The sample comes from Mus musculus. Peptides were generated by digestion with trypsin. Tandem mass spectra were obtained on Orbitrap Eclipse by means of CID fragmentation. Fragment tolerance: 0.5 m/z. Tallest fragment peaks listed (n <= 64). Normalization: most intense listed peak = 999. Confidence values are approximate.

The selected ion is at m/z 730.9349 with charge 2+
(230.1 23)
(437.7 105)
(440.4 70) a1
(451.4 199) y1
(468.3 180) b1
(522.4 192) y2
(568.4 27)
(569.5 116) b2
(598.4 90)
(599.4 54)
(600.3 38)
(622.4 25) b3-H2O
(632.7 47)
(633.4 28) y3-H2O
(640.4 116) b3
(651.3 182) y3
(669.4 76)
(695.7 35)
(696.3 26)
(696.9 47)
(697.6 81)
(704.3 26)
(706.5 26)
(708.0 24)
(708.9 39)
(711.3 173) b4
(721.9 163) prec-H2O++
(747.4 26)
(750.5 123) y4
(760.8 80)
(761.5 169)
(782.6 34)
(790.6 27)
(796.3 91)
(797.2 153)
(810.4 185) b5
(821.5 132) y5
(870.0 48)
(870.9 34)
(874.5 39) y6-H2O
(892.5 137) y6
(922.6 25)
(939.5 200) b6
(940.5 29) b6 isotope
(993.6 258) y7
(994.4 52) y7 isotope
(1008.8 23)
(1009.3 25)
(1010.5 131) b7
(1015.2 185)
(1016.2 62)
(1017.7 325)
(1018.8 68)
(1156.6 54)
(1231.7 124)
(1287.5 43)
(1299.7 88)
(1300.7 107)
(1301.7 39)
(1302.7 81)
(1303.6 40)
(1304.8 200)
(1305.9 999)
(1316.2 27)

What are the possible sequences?
1) [TMTpro]-YTAAVEAK[TMTpro] - 0.99

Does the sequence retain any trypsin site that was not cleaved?
No missed sites.

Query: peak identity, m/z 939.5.
m/z 939.5, ion b6, the first 6 residues (YTAAVE), charge 1+.

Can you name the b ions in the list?
b1, b2, b3, b4, b5, b6 and b7.